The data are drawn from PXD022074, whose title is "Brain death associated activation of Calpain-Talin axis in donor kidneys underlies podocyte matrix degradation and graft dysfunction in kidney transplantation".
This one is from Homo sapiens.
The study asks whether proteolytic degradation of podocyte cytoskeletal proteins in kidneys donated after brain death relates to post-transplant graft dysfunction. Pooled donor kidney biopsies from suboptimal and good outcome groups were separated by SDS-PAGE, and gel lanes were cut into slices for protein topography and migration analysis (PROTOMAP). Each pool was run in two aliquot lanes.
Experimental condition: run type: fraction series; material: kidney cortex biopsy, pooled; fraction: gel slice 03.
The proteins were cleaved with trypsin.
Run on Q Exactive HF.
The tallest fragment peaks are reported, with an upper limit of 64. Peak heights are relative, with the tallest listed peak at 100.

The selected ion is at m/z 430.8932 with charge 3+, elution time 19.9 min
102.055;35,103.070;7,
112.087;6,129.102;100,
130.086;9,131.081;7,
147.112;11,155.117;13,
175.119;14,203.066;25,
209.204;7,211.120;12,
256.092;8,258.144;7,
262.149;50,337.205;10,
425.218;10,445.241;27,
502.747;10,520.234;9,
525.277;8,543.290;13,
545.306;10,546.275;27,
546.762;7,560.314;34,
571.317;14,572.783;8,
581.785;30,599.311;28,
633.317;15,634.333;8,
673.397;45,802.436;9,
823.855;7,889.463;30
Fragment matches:
147.112,y1 +K
560.314,y4 +ERQ
673.397,y5 +L
337.205,y5++
802.436,y6 +E
889.463,y7 +S
445.241,y7++
502.747,y8++ +D
546.275,y9++ +S
581.785,y10++ +A
572.783,b10++
129.102,y1-H2O
130.086,y1-NH3
258.144,y2-NH3
543.290,y4-NH3
425.218,precursor-NH3+++
203.066,int(SD)
102.055,immonium E
112.087,immonium R-NH3
Ranking:
#1 KASDSELERQK (prob. 0.99)
Modifications: none
Calculated mass: 1289.6575 Da
Precursor error: +0.2 ppm
Intensity explained: 67%
Bond coverage: 8 of 10
From protein: Plectin (PLEC, Q15149)
Stretches of unproven order: E8-Q10